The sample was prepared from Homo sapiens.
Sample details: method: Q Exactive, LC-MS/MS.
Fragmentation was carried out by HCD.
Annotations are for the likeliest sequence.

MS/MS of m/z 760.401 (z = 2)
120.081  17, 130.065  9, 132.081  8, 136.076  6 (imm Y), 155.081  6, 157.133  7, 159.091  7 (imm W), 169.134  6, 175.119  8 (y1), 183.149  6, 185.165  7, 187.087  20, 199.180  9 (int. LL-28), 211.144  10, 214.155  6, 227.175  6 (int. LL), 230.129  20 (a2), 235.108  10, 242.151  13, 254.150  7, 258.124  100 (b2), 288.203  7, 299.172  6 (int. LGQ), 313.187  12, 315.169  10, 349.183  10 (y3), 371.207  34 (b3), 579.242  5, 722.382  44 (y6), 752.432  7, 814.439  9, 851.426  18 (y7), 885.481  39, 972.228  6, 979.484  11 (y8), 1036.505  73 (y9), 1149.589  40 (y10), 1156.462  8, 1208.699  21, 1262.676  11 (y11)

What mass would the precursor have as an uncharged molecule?
The calculation (m/z − 1.00728) × 2 returns 1518.787 Da.

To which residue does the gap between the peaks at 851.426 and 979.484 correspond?
The match is glutamine (Q): gap 128.058, residue mass 128.059.

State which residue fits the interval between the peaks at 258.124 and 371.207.
The spacing comes out at 113.083. That corresponds to leucine or isoleucine (L/I), residue mass 113.084.

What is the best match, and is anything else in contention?
AWLLGQEPYLSSR (prob. 99%)

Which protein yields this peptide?
Spectrin beta chain, non-erythrocytic 1 (SPTBN1, Q01082), residues 2031 to 2043.

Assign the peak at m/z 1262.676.
At m/z 1262.676: y11, corresponding to the last 11 residues (LLGQEPYLSSR), charge 1+.

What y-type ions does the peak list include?
y1, y3, y6, y7, y8, y9, y10 and y11.

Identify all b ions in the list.
b2 and b3.